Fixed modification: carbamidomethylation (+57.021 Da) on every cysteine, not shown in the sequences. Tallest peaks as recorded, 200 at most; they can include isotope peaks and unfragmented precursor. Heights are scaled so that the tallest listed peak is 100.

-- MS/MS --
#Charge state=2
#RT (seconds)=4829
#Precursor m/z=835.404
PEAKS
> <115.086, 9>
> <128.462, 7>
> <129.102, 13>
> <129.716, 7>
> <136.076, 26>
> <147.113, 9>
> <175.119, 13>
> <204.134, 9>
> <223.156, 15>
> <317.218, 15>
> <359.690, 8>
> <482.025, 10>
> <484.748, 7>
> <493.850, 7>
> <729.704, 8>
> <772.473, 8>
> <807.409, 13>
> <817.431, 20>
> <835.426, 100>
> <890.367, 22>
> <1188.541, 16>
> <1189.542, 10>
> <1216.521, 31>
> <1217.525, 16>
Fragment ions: 147.113 y1, 204.134 y2, 317.218 y3, 890.367 b8, 1216.521 b11, 129.102 y1-H2O, 136.076 imm(Y), 1217.525 b11 13C
Potential peptides:
- YGGDERPDTPQHIGK (prob. 90%)
PTMs: none | Calculated monoisotopic mass: 1668.7856 Da | Bond coverage: 5 of 14 | Protein's organism: Chlamydomonas reinhardtii | Specificity: one end was not made by the enzyme | Order not shown by the fragments: Y1-D8, T9-Q11

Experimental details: The sample was sourced from Chlamydomonas reinhardtii. Cleavage enzyme: trypsin. The peptide ions were fragmented by HCD; the mass spectrometer was Q Exactive HF.